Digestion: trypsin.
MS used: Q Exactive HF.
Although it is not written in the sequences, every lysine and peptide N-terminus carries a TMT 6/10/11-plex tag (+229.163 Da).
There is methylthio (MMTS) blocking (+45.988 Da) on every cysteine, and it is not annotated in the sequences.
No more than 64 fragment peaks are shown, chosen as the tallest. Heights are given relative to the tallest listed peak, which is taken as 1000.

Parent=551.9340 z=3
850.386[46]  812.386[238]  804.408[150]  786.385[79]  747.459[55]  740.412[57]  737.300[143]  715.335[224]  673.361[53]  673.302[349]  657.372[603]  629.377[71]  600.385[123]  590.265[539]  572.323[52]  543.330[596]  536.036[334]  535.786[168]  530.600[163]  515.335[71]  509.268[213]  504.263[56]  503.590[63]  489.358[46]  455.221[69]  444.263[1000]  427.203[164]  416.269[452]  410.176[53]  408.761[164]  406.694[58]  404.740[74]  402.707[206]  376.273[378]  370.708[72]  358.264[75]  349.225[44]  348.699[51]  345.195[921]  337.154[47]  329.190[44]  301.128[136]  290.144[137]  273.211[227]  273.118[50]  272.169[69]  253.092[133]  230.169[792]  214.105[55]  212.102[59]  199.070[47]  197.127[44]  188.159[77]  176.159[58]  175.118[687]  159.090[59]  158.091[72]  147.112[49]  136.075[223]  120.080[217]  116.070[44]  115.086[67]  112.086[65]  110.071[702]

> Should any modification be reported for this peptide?
Yes. Reportable: oxidation on M5 and oxidation on M7.

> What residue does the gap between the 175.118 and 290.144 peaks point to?
That is a gap of 115.026, so it matches aspartate (D) (residue mass 115.027).

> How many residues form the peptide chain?
Length: 11 residues.

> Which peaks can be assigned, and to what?
175.118 y1; 290.144 y2; 427.203 y3; 214.105 y3^2; 590.265 y4; 737.300 y5; 850.386 y6; 345.195 b1; 444.263 b2; 543.330 b3; 657.372 b4; 804.408 b5; 158.091 y1-NH3; 273.118 y2-NH3; 410.176 y3-NH3; 673.302 y5-CH4SO; 786.385 y6-CH4SO; 740.412 b5-CH4SO; 416.269 a2; 515.335 a3; 629.377 a4; 530.600 precursor-CH4SO^3; 253.092 internal-HD; 301.128 internal-YH; 110.071 H immonium; 112.086 R-NH3 immonium; 136.075 Y immonium; 230.169 intact tag

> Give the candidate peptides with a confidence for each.
1. DVVNM[+15.9949]LM[+15.9949]YHDR - 0.99

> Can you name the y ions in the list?
y1, y2, y3, y4, y5 and y6.

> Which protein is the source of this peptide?
Glycogen phosphorylase, brain form (Pygb, Q8CI94, Mus musculus), residues 761 to 771 (shared; other genes: 1).

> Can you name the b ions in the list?
b1, b2, b3, b4 and b5.